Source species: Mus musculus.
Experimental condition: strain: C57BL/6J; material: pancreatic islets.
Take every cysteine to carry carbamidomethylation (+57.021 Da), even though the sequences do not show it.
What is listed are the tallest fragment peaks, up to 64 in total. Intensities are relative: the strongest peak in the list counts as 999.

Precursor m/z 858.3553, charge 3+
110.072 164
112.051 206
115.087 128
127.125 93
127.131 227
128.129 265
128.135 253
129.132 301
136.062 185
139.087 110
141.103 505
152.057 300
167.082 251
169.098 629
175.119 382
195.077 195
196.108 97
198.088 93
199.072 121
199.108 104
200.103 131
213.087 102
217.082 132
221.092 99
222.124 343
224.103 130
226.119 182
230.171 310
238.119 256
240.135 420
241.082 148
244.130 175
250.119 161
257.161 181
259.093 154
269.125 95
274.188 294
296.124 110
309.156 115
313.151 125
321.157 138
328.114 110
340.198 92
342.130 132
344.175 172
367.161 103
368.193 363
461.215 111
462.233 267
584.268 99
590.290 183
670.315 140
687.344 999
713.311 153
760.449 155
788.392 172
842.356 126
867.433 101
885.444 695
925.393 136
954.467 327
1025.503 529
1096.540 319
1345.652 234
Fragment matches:
* 141.103 = a2
* 169.098 = b2
* 175.119 = y1
* 199.072 = int(SE-H2O)
* 199.108 = int(PT)
* 200.103 = int(AQ)
* 217.082 = int(SE)
* 222.124 = b3-H2O
* 226.119 = int(PQ)
* 240.135 = b3
* 241.082 = int(EE-H2O)
* 259.093 = int(EE)
* 313.151 = int(PQS)
* 340.198 = a4
* 344.175 = y6^2+
* 368.193 = b4
* 462.233 = y4
* 584.268 = b6
* 590.290 = y5
* 670.315 = y6-NH3
* 687.344 = y6
* 713.311 = b7
* 788.392 = y7
* 842.356 = b8
* 867.433 = y8-H2O
* 885.444 = y8
* 925.393 = b9-H2O
* 954.467 = y9-H3PO4
* 1025.503 = y10-H3PO4
* 1096.540 = y11-H3PO4
Top candidate: PAAQSEEETATS[Phospho]PAAS[Phospho]PTPQSAER
How sure: 70%
Runners-up: PAAQSEEETAT[Phospho]SPAAS[Phospho]PTPQSAER, 20%; PAAQSEEET[Phospho]ATSPAAS[Phospho]PTPQSAER, 5%
These differ only in where the modification sits.
Observed mass: 2572.044 Da